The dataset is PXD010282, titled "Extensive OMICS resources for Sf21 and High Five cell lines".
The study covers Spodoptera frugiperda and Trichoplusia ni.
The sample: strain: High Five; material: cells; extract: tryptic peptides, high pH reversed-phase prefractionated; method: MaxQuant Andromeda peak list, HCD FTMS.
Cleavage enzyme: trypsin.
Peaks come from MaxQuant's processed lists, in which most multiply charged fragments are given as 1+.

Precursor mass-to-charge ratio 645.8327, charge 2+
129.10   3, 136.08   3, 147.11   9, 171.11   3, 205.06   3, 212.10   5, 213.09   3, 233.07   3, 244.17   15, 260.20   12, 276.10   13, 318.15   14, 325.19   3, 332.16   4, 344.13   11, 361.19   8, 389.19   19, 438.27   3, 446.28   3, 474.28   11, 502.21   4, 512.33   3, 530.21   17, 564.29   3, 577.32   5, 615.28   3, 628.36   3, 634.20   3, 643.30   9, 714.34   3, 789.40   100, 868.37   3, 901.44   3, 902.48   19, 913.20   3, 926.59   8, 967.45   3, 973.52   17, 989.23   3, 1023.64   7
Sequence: LGM[Oxidation]AIPDMWIK
Match confidence: very high, 99%
Modified residues: oxidation on M3
Formula: C59H95N13O15S2
Calculated mass: 1289.6512 Da
Precursor error: -0.3 ppm
Cleavages seen: 8 of 10
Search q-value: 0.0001
Measured neutral mass: 1289.651 Da
Labelled peaks: 129.10 y1-H2O, 147.11 y1, 171.11 b2, 205.06 GM[Oxidation] internal, 213.09 PD internal, 260.20 y2, 276.10 GM[Oxidation]A internal, 318.15 b3, 325.19 b4-CH4SO, 332.16 M[Oxidation]AI internal, 344.13 PDM internal, 361.19 a4, 389.19 b4, 438.27 b5-CH4SO, 446.28 y3, 530.21 PDMW internal, 577.32 y4, 789.40 y6, 902.48 y7, 973.52 y8